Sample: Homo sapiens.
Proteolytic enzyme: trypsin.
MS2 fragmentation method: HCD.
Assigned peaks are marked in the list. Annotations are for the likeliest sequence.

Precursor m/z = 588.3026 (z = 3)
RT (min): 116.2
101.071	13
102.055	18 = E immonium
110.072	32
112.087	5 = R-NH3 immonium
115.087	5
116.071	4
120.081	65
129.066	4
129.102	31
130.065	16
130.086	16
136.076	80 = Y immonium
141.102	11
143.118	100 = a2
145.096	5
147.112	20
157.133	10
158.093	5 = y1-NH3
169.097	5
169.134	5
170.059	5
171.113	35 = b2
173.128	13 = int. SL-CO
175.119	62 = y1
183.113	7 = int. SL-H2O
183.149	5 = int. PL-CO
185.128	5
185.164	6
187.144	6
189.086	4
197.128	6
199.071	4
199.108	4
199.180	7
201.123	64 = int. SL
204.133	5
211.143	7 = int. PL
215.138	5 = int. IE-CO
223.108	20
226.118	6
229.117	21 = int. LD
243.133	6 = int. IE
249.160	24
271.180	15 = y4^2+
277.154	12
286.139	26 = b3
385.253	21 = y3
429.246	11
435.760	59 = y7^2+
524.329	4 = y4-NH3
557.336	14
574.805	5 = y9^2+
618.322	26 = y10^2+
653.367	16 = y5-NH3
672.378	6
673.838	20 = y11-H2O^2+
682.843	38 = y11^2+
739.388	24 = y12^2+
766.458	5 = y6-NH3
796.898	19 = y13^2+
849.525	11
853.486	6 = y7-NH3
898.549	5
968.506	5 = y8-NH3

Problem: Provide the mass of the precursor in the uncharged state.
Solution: 1761.886 Da, calculated as (m/z − 1.00728) × 3.

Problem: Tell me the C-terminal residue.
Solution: That is arginine (R).

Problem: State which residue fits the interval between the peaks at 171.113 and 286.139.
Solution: Peak-to-peak difference 115.026; matches aspartate (D), residue mass 115.027.

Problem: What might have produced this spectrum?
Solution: GLDIESYDSLERPLR [confident]